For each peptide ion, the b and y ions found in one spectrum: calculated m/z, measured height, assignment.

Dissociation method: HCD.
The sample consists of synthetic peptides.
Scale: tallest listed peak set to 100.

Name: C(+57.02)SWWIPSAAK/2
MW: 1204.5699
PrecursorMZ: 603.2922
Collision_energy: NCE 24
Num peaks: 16
147.113 5 y1+
218.150 2 y2+
248.070 36 b2+
289.187 2 y3+
376.219 2 y4+
434.149 34 b3+
473.272 100 y5+
479.761 17 y8++
523.277 1 y9++
586.356 52 y6+
620.229 23 b4+
733.313 12 b5+
772.435 84 y7+
958.515 52 y8+
1045.547 9 y9+
1059.472 1 b9+

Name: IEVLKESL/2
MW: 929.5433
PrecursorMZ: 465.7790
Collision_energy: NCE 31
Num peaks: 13
132.102 13 y1+
219.134 7 y2+
243.134 100 b2+
295.181 1 y5++
342.202 16 b3+
348.177 4 y3+
455.286 1 b4+
476.271 76 y4+
589.356 43 y5+
688.424 56 y6+
712.424 2 b6+
799.456 16 b7+
817.467 31 y7+

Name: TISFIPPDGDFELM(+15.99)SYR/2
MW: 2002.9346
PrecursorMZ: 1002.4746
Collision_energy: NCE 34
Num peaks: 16
175.119 6 y1+
215.139 58 b2+
302.171 31 b3+
425.214 6 y3+
449.239 18 b4+
562.324 4 b5+
572.250 4 y4+
673.290 25 y11++
685.334 6 y5+
721.816 100 y12++
814.376 3 y6+
961.445 14 y7+
1133.493 17 y9+
1248.520 14 y10+
1345.573 14 y11+
1442.626 62 y12+

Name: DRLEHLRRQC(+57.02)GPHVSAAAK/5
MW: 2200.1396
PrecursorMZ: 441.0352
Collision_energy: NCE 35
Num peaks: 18
147.113 25 y1+
218.150 17 y2+
272.135 1 b2+
273.666 2 y6++
289.187 13 y3+
360.224 13 y4+
447.256 44 y5+
455.570 2 b10+++
474.577 17 b11+++
506.928 26 b12+++
514.262 16 b4+
546.325 6 y6+
552.615 100 b13+++
585.638 5 b14+++
614.648 8 b15+++
638.327 9 b16+++
662.006 4 b17+++
759.889 3 b12++